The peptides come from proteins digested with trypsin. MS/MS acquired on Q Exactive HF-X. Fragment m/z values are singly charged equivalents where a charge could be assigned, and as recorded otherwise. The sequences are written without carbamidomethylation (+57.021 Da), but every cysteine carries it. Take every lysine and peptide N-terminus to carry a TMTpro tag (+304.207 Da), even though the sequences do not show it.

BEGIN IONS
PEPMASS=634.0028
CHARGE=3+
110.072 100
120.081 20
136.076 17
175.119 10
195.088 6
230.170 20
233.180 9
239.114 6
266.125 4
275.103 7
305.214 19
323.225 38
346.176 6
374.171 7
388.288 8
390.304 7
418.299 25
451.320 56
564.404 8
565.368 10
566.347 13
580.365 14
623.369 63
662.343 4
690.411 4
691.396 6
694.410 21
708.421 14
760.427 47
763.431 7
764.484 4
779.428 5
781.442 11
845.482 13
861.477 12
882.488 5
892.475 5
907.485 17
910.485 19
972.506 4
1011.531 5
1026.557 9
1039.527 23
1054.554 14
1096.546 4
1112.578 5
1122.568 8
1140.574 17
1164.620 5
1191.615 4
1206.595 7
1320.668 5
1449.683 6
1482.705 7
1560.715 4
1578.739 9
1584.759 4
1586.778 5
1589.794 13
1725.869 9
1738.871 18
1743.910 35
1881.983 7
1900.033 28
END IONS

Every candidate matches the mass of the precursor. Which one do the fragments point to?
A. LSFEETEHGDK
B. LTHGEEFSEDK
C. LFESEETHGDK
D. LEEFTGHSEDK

C fits best.

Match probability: 99%
Peak assignments: H immonium (110.07); F immonium (120.08); int HG (195.09); int TH (239.11); cleaved tag (305.21); a1 (390.30); b1 (418.30); y1 (451.32); b2 (565.37); y2 (566.35); y3 (623.37); b3 (694.41); y4 (760.43); b4-18 (763.43); b4 (781.44); y5 (861.48); a5 (882.49); b5-18 (892.48); b5 (910.49); y6-18 (972.51); a6 (1011.53); b6 (1039.53); a7 (1112.58); b7-18 (1122.57); b7 (1140.57); y8 (1206.60); b10 (1449.68); y10 (1482.71)